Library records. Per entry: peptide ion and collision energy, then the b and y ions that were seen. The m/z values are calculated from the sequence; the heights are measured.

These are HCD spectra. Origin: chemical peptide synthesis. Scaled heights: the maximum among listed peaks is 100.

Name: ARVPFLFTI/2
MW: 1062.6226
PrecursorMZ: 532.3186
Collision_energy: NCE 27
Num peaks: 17
132.1019 17 y1
228.1455 3 b2
233.1496 68 y2
286.1712 1 b5 2+
327.2139 5 b3
342.7132 5 b6 2+
380.2180 6 y3
416.2474 13 b7 2+
424.2667 1 b4
466.7713 17 b8 2+
493.3021 1 y4
571.3351 23 b5
684.4191 90 b6
737.4232 2 y6
831.4875 100 b7
836.4916 1 y7
932.5353 24 b8

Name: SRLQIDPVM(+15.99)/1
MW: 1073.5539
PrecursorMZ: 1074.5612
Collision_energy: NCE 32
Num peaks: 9
166.0532 1 y1
244.1404 1 b2
357.2245 2 b3
362.1744 3 y3
477.2014 1 y4
485.2831 1 b4
598.3671 1 b5
713.3940 100 b6
909.5153 2 b8

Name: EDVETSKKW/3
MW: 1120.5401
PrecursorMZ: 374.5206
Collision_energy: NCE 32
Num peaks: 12
205.0972 49 y1
274.6632 17 y4 2+
325.1870 67 y5 2+
333.1921 100 y2
344.1452 6 b3
389.7083 44 y6 2+
439.2425 26 y7 2+
461.2871 41 y3
496.7560 7 y8 2+
548.3191 65 y4
649.3668 75 y5
778.4094 53 y6

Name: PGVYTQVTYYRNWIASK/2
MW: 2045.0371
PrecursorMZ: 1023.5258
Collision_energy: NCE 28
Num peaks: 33
147.1128 11 y1
155.0815 22 b2
234.1448 29 y2
254.1499 61 b3
305.1819 55 y3
417.2133 30 b4
418.2660 16 y4
518.2609 14 b5
604.3453 10 y5
646.3195 29 b6
721.8568 20 b12 2+
745.3879 36 b7
764.8990 9 y12 2+
814.8964 51 b13 2+
815.4229 16 y13 2+
871.4385 32 b14 2+
874.4894 18 y7
896.9545 44 y14 2+
906.9570 45 b15 2+
946.4887 17 y15 2+
950.4730 19 b16 2+
974.9995 32 y16 2+
1009.4989 11 b9
1037.5527 21 y8
1200.6160 42 y9
1301.6637 100 y10
1400.7321 62 y11
1528.7906 44 y12
1628.7856 21 b13
1629.8384 54 y13
1741.8696 36 b14
1792.9017 20 y14
1812.9067 17 b15

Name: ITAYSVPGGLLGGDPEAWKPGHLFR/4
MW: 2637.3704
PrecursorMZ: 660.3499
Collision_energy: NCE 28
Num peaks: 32
175.1190 3 y1
215.1390 15 b2
286.1761 2 b3
315.1795 1 y5 2+
363.7059 1 y6 2+
446.5753 8 y11 3+
449.2395 2 b4
520.7931 1 y8 2+
522.9319 3 y14 3+
536.2715 1 b5
556.3116 4 y9 2+
560.6266 13 y15 3+
572.3303 2 y4
617.3284 10 y17 3+
620.8329 1 y10 2+
629.3518 1 y5
635.3399 13 b6
668.6865 35 y19 3+
669.3593 81 y11 2+
701.7094 2 y20 3+
726.4045 19 y6
726.8727 3 y12 2+
755.3835 16 y13 2+
783.8942 100 y14 2+
840.4363 34 y15 2+
842.4360 4 y24 3+
846.4356 11 b9
854.4995 5 y7
925.4890 4 y17 2+
959.5197 10 b10
1002.5261 15 y19 2+
1040.5789 2 y8

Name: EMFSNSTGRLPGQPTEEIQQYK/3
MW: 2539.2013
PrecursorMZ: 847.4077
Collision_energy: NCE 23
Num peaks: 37
147.1128 5 y1
261.0904 46 b2
310.1761 8 y2
408.1588 15 b3
438.2347 5 y3
495.1908 7 b4
505.7216 4 b9 2+
562.2637 3 b10 2+
566.2933 11 y4
568.2852 95 y9 2+
609.2337 4 b5
610.7900 3 b11 2+
632.3144 3 y10 2+
639.3008 6 b12 2+
679.3774 8 y5
696.2657 7 b6
703.3301 28 b13 2+
709.3515 55 y12 2+
765.8936 10 y13 2+
802.3803 3 b15 2+
808.4199 10 y6
843.9441 5 y14 2+
872.4548 36 y15 2+
922.9787 41 y16 2+
937.4625 14 y7
966.4947 66 y17 2+
1010.4360 4 b9
1023.5162 33 y18 2+
1038.5103 13 y8
1067.0322 70 y19 2+
1123.5200 31 b10
1135.5630 100 y9
1140.5664 54 y20 2+
1277.5942 5 b12
1320.6431 7 y11
1405.6528 17 b13
1417.6958 15 y12

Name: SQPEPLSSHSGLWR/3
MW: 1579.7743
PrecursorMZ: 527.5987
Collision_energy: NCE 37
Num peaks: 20
175.1190 16 y1
216.0979 53 b2
361.1983 7 y2
378.2010 16 y6 2+
421.7170 12 y7 2+
465.2330 31 y8 2+
474.2823 1 y3
521.7751 25 y9 2+
531.3038 22 y4
570.3015 86 y10 2+
618.3358 60 y5
634.8228 1 y11 2+
683.3491 2 y12 2+
747.3784 1 y13 2+
755.3947 31 y6
842.4268 37 y7
929.4588 100 y8
1042.5428 25 y9
1139.5956 67 y10
1268.6382 2 y11

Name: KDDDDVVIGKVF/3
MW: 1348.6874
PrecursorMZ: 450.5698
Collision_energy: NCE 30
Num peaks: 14
166.0863 39 y1
244.1292 9 b2
265.1547 15 y2
282.1812 11 y5 2+
331.7154 5 y6 2+
359.1561 10 b3
393.2496 7 y3
450.2711 87 y4
474.1831 17 b4
563.3552 51 y5
589.2100 86 b5
662.4236 11 y6
688.2784 100 b6
787.3469 28 b7

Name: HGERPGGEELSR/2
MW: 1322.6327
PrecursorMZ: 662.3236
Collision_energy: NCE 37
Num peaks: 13
175.1190 62 y1
195.0876 47 b2
375.2350 34 y3
475.2097 33 b9 2+
480.2314 38 b4
500.7621 36 y9 2+
504.2776 14 y4
531.7518 15 b10 2+
575.2678 16 b11 2+
820.3696 21 b8
844.4159 100 y8
949.4122 30 b9
1149.5283 15 b11